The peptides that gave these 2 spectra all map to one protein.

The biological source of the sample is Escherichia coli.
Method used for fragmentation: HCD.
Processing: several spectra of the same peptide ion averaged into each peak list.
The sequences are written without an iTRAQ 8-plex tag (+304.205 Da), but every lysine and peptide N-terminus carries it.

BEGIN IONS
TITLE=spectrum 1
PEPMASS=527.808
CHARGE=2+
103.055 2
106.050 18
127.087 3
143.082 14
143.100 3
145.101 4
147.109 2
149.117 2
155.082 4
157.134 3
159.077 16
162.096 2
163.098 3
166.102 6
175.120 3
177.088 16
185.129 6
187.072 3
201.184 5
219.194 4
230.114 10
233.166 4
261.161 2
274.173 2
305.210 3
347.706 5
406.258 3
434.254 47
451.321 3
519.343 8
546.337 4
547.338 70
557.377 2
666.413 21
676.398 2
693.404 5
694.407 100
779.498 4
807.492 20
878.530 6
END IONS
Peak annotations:
106.050 y1
143.082 int(AA)
157.134 int(IA-CO)
159.077 y2-H2O
177.088 y2
185.129 int(IA)
230.114 y3-H2O
233.166 int(LF-CO)
261.161 int(LF)
305.210 intact tag
406.258 a1
434.254 b1
519.343 a2
547.338 b2
666.413 a3
676.398 b3-H2O
694.407 b3
779.498 a4
807.492 b4
878.530 b5
Suggested sequence: ELFIAAS
Estimated confidence: confident

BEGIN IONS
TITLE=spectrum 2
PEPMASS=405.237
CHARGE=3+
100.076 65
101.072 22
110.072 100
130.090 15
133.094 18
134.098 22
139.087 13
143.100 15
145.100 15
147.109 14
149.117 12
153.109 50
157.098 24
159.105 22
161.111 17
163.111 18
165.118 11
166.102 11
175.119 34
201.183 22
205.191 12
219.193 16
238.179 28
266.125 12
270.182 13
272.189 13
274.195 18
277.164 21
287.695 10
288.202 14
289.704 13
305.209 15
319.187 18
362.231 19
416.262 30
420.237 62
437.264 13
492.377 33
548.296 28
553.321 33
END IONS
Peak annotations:
101.072 immonium Q
110.072 immonium H
175.119 y1
277.164 y4^2
288.202 y2
305.209 intact tag
416.262 y3
420.237 b1
548.296 b2
553.321 y4
Suggested sequence: DQLHQLR
Estimated confidence: confident

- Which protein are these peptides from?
  UvrABC system protein B (uvrB, P0A8F8).

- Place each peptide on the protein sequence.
  DQLHQLR (660-666), ELFIAAS (667-673).

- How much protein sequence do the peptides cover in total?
  Coverage = 14/673 residues = 2%.